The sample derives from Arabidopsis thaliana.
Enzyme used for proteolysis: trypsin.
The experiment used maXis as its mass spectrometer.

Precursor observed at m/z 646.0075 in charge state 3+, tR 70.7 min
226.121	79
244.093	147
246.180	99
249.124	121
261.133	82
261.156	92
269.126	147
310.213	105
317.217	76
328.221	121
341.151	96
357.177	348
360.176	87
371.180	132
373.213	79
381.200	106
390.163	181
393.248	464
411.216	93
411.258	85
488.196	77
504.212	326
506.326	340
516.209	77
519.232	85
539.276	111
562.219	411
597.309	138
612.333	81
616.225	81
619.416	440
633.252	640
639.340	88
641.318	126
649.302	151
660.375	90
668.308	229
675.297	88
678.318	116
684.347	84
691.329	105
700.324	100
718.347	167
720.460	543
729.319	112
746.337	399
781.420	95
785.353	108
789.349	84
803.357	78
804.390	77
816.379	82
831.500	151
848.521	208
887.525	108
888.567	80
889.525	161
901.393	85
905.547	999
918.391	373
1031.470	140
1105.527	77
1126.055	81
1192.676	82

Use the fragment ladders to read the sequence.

With m/z 646.0075 and charge 3+, the precursor has a neutral mass of 1935.001 Da.

y ions in order from the C-terminus, measured from water plus a proton (19.018):
y2 246.180: +227.162 = possibly K + V
y3 393.248: +147.068 = F
y4 506.326: +113.078 = L/I
y5 619.416: +113.090 = L/I
y6 720.460: +101.044 = T
y7 848.521: +128.061 = Q
y8 905.547: +57.026 = G
Spacing between the final y ion and MH+: 1030.46 = residues left unassigned

With a proton (1.007) as the starting point, the b ladder from the N-terminus reads:
b2 244.093: +243.086 = possibly D + Q, or E + N, or G + W
b3 357.177: +113.084 = L/I
b4 504.212: +147.035 = M(+15.99)
b5 633.252: +129.040 = E
b6 746.337: +113.085 = L/I
b7 803.357: +57.020 = G
b8 918.391: +115.034 = D
b9 1031.470: +113.079 = L/I

What the steps support is [243.086]LM[+15.9949]ELGDLGQTLLF[227.162]; they leave the rest open. Leu and Ile weigh the same, so both are written L.

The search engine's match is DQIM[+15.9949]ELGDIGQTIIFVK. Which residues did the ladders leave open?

243.086 = DQ (calculated 243.086)
227.162 = VK (calculated 227.163)
Its calculated mass is 1935.002 Da, and the precursor gives 1935.001.

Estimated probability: 99%
Peak annotations:
b(2)	244.093
y(2)	246.180
y(5)(2+)	310.213
internal TII	328.221
b(3)	357.177
y(3)	393.248
b(4)	504.212
y(4)	506.326
b(5)-NH3	616.225
y(5)	619.416
b(5)	633.252
a(6)	718.347
y(6)	720.460
b(6)-NH3	729.319
b(6)	746.337
y(14)-H2O(2+)	781.420
b(7)-H2O	785.353
b(7)	803.357
y(7)-NH3	831.500
y(7)	848.521
y(8)-H2O	887.525
y(8)	905.547
b(8)	918.391
b(9)	1031.470